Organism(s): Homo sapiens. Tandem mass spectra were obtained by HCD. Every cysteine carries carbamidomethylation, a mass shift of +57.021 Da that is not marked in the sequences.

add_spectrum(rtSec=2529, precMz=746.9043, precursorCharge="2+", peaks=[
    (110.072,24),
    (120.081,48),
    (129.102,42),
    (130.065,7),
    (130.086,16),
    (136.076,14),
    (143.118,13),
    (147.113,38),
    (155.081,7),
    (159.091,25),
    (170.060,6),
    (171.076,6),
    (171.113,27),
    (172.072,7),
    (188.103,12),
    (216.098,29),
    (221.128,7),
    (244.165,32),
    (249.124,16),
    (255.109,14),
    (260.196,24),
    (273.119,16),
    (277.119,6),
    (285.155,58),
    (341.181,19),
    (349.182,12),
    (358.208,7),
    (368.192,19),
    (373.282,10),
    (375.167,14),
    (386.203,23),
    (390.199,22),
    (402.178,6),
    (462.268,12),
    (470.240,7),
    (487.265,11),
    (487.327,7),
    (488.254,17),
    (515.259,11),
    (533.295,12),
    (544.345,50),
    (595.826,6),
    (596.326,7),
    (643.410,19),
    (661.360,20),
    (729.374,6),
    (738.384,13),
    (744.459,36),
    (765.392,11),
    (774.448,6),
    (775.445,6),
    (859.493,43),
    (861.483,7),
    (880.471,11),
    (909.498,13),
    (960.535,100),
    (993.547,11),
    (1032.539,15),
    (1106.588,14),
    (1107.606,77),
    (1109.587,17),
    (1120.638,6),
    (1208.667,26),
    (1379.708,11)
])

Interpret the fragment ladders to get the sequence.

The precursor has m/z 746.9043 and charge 2+, which gives a neutral mass of 1491.794 Da.

The y ladder begins at 19.018 (water plus a proton) and is read from the C-terminus:
y1 147.113: +128.095 = K
y2 260.196: +113.083 = L/I
y3 373.282: +113.086 = L/I
y4 487.327: +114.045 = N
y5 544.345: +57.018 = G
y6 643.410: +99.065 = V
y7 744.459: +101.049 = T
y8 859.493: +115.034 = D
y9 960.535: +101.042 = T
y10 1107.606: +147.071 = F
y 1379.708: +272.102 = an unresolved gap
Subtracting the last y ion from MH+: 113.09 = L/I

The b series goes from the N-terminus, and its starting value is a proton (1.007):
b2 171.113: +170.106 = maybe A + V, or G + L/I; order not shown
b3 285.155: +114.042 = N
b4 386.203: +101.048 = T

Across the two ladders, b 171.113 to the complement of y 1379.708: 57.01 = G

The peptide assignment is LGNTFTDTVGNILK, for which the calculated mass is 1491.793 Da. The masses do not tell L from I, so that choice is not read from the ladders.

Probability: 99%
Peak labels:
m/z 147.113: y1
m/z 260.196: y2
m/z 373.282: y3
m/z 487.327: y4
m/z 544.345: y5
m/z 643.410: y6
m/z 744.459: y7
m/z 859.493: y8
m/z 960.535: y9
m/z 1107.606: y10
m/z 1379.708: y13
m/z 171.113: b2
m/z 285.155: b3
m/z 386.203: b4
m/z 129.102: y1-H2O
m/z 130.086: y1-NH3
m/z 595.826: y11-H2O++
m/z 368.192: b4-H2O
m/z 515.259: b5-H2O
m/z 143.118: a2
m/z 358.208: a4
m/z 738.384: precursor-NH3++
m/z 172.072: int GN
m/z 188.103: int NT-CO
m/z 216.098: int NT
m/z 221.128: int TF-CO
m/z 249.124: int TF
m/z 255.109: int GNT-H2O
m/z 273.119: int GNT
m/z 120.081: immonium F
m/z 596.326: y11-H2O++ iso1